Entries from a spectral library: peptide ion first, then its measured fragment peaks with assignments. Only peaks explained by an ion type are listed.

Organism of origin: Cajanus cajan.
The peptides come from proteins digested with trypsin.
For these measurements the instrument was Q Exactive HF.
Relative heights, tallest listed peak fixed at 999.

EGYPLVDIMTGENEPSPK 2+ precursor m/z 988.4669
Mz 136.076 Int 694 (immonium Y)
Mz 183.149 Int 646 (int(PL-CO))
Mz 211.144 Int 749 (int(PL))
Mz 244.166 Int 414 (y(2))
Mz 310.213 Int 161 (int(PLV))
Mz 410.239 Int 126 (y(4)-H2O)
Mz 425.241 Int 673 (int(PLVD))
Mz 428.251 Int 916 (y(4))
Mz 429.177 Int 188 (b(4)-H2O)
Mz 542.264 Int 111 (b(5)-H2O)
Mz 671.334 Int 105 (y(6))
Mz 857.399 Int 509 (y(8))
Mz 958.446 Int 619 (y(9))
Mz 1089.488 Int 999 (y(10))
Mz 1202.578 Int 171 (y(11))
Mz 1317.602 Int 907 (y(12))
Mz 1416.669 Int 619 (y(13))
Mz 1626.798 Int 149 (y(15))
Reliability: confident, 99%

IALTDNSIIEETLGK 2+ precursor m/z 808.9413
Mz 130.086 Int 95 (y(1)-NH3)
Mz 147.113 Int 140 (y(1))
Mz 157.134 Int 587 (a(2))
Mz 183.113 Int 37 (int(SI-H2O))
Mz 185.129 Int 999 (b(2))
Mz 186.124 Int 124 (y(2)-H2O)
Mz 187.144 Int 145 (int(LT-CO))
Mz 197.128 Int 68 (int(LT-H2O))
Mz 201.124 Int 40 (int(SI))
Mz 204.134 Int 314 (y(2))
Mz 215.139 Int 229 (int(LT))
Mz 217.081 Int 36 (int(TD))
Mz 243.134 Int 70 (int(IE))
Mz 268.166 Int 89 (int(ALT-H2O))
Mz 286.176 Int 64 (int(ALT))
Mz 298.212 Int 133 (b(3))
Mz 299.099 Int 65 (int(DNS-H2O))
Mz 312.155 Int 97 (int(LTD-H2O))
Mz 315.166 Int 67 (int(NSI))
Mz 317.109 Int 35 (int(DNS))
Mz 317.218 Int 179 (y(3))
Mz 330.166 Int 65 (int(LTD))
Mz 331.126 Int 74 (int(TDN))
Mz 418.156 Int 94 (int(TDNS))
Mz 418.266 Int 340 (y(4))
Mz 430.194 Int 68 (int(DNSI))
Mz 444.211 Int 37 (int(LTDN))
Mz 529.298 Int 37 (y(5)-H2O)
Mz 547.309 Int 256 (y(5))
Mz 658.341 Int 73 (y(6)-H2O)
Mz 676.352 Int 439 (y(6))
Mz 771.425 Int 36 (y(7)-H2O)
Mz 789.436 Int 684 (y(7))
Mz 902.521 Int 253 (y(8))
Mz 989.552 Int 237 (y(9))
Mz 1103.595 Int 223 (y(10))
Mz 1201.604 Int 70 (y(11)-NH3)
Mz 1218.620 Int 283 (y(11))
Mz 1302.651 Int 68 (y(12)-NH3)
Mz 1319.666 Int 351 (y(12))
Mz 1432.757 Int 99 (y(13))
Reliability: confident, 99%

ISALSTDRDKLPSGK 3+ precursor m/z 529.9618
Mz 130.086 Int 115 (y(1)-NH3)
Mz 131.082 Int 60 (int(SA-CO))
Mz 147.113 Int 139 (y(1))
Mz 157.134 Int 114 (int(AL-CO))
Mz 159.076 Int 89 (int(SA))
Mz 173.128 Int 288 (a(2))
Mz 183.113 Int 272 (b(2)-H2O)
Mz 185.092 Int 83 (int(PS))
Mz 185.129 Int 49 (int(AL))
Mz 186.124 Int 89 (y(2)-H2O)
Mz 201.123 Int 269 (b(2))
Mz 204.134 Int 226 (y(2))
Mz 242.114 Int 50 (int(PSG))
Mz 254.150 Int 186 (b(3)-H2O)
Mz 272.160 Int 75 (b(3))
Mz 273.156 Int 64 (y(3)-H2O)
Mz 291.166 Int 222 (y(3))
Mz 370.209 Int 144 (y(4)-H2O)
Mz 388.219 Int 999 (y(4))
Mz 450.767 Int 60 (y(8)++)
Mz 501.303 Int 94 (y(5))
Mz 535.285 Int 57 (b(10)-H2O++)
Mz 593.316 Int 52 (y(11)-H2O++)
Mz 602.320 Int 228 (y(11)++)
Mz 629.398 Int 60 (y(6))
Mz 658.862 Int 157 (y(12)++)
Mz 685.376 Int 79 (y(13)-H2O++)
Mz 694.381 Int 299 (y(13)++)
Mz 728.893 Int 125 (y(14)-H2O++)
Mz 729.390 Int 128 (y(14)-NH3++)
Mz 737.897 Int 626 (y(14)++)
Mz 1059.579 Int 240 (a(10))
Mz 1069.562 Int 138 (b(10)-H2O)
Mz 1087.574 Int 457 (b(10))
Mz 1203.634 Int 141 (y(11))
Reliability: confident, 99%

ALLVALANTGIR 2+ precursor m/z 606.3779
Mz 143.118 Int 12 (int(VA-CO))
Mz 157.133 Int 290 (a(2))
Mz 158.093 Int 25 (y(1)-NH3)
Mz 171.113 Int 27 (int(VA))
Mz 175.119 Int 142 (y(1))
Mz 185.129 Int 444 (b(2))
Mz 185.165 Int 129 (int(LV-CO))
Mz 199.181 Int 12 (int(LL-CO))
Mz 213.160 Int 63 (int(LV))
Mz 227.176 Int 27 (int(LL))
Mz 256.165 Int 58 (int(ALA))
Mz 284.196 Int 71 (int(LVA))
Mz 298.212 Int 289 (b(3))
Mz 326.244 Int 11 (int(LLV))
Mz 328.198 Int 11 (y(3)-NH3)
Mz 345.225 Int 35 (y(3))
Mz 355.234 Int 39 (int(VALA))
Mz 369.286 Int 29 (a(4))
Mz 397.280 Int 46 (b(4))
Mz 429.245 Int 27 (y(4)-NH3)
Mz 440.322 Int 12 (a(5))
Mz 446.272 Int 42 (y(4))
Mz 468.319 Int 36 (b(5))
Mz 543.288 Int 41 (y(5)-NH3)
Mz 560.315 Int 121 (y(5))
Mz 614.325 Int 25 (y(6)-NH3)
Mz 631.352 Int 387 (y(6))
Mz 727.412 Int 12 (y(7)-NH3)
Mz 744.436 Int 411 (y(7))
Mz 797.464 Int 22 (y(8)-H2O)
Mz 798.446 Int 43 (y(8)-NH3)
Mz 815.473 Int 999 (y(8))
Mz 897.516 Int 24 (y(9)-NH3)
Mz 914.542 Int 481 (y(9))
Mz 1027.624 Int 166 (y(10))
Reliability: confident, 99%

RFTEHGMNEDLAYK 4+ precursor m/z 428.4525
Mz 130.086 Int 277 (y(1)-NH3)
Mz 136.076 Int 999 (immonium Y)
Mz 147.113 Int 341 (y(1))
Mz 310.176 Int 290 (y(2))
Mz 336.166 Int 450 (b(5)++)
Mz 364.677 Int 585 (b(6)++)
Mz 381.213 Int 281 (y(3))
Mz 405.225 Int 107 (b(3))
Mz 430.197 Int 115 (b(7)++)
Mz 487.218 Int 275 (b(8)++)
Mz 494.297 Int 123 (y(4))
Mz 506.271 Int 74 (a(4))
Mz 534.267 Int 391 (b(4))
Mz 551.740 Int 125 (b(9)++)
Mz 600.741 Int 54 (b(10)-NH3++)
Mz 609.253 Int 76 (b(10)++)
Mz 643.333 Int 72 (a(5))
Mz 671.325 Int 112 (b(5))
Mz 728.348 Int 111 (b(6))
Reliability: confident, 99%